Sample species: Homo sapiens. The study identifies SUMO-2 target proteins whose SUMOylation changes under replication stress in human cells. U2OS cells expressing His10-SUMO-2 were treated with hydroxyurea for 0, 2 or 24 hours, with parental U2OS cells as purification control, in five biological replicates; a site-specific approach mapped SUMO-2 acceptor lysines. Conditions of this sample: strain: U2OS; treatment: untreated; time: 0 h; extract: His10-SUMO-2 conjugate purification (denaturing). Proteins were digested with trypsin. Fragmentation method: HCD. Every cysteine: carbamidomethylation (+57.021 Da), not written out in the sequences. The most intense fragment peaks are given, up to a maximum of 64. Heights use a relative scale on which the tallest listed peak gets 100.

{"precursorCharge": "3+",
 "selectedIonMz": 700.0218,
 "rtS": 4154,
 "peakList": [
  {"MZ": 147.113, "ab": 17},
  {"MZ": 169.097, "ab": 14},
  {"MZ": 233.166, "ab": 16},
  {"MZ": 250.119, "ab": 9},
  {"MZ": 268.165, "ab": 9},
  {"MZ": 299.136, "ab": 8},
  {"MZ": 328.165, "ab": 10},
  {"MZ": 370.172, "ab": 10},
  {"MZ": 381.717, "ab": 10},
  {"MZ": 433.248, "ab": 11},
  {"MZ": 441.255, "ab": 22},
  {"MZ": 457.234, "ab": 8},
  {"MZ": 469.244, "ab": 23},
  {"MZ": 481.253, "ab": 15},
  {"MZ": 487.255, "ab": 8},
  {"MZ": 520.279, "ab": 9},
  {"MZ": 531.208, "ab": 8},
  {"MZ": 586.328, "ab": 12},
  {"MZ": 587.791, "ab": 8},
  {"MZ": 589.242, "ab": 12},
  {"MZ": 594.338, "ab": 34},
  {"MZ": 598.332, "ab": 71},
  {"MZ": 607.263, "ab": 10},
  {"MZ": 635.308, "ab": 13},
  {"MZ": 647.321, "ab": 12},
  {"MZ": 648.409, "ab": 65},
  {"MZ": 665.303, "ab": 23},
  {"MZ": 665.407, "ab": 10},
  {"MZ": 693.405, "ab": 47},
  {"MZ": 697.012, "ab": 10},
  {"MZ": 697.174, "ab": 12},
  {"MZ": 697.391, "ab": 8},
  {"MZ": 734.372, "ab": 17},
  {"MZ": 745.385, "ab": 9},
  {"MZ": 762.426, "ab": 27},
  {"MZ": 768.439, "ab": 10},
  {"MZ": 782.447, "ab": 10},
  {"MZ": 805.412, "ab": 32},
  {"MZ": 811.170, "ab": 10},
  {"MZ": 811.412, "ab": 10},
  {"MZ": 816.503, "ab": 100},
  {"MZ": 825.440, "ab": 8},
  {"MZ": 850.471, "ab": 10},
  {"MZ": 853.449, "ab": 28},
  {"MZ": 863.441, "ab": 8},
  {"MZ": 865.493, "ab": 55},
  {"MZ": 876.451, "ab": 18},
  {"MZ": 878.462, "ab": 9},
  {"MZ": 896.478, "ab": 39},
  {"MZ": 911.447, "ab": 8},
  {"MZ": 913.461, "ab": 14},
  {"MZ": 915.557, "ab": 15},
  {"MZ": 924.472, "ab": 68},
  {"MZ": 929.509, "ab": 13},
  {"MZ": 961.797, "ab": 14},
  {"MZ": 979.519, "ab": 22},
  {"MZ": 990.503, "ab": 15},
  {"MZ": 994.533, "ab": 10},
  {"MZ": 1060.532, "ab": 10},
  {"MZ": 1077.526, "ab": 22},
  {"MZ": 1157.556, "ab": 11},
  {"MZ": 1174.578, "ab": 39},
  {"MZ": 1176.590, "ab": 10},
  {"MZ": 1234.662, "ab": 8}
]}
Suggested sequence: (-17.03)-QNRVLVCAPSNAAVDELMK [0.99]
Bond coverage: 12 of 18; From protein: Probable helicase senataxin (SETX, Q7Z333); Observed mass: 2097.044 Da
Fragment matches: 924.472 b8, 693.405 b6, 896.478 a8, 1174.578 y11, 594.338 b5, 805.412 y7, 1077.526 y10, 876.451 y8, 734.372 y6, 147.113 y1, 990.503 y9, 481.253 b4, 635.308 y5, 647.321 b12(2+), 1157.556 y11-NH3, 665.407 a6, 370.172 int(APSN), 520.279 y4, 587.791 y11(2+), 299.136 int(PSN)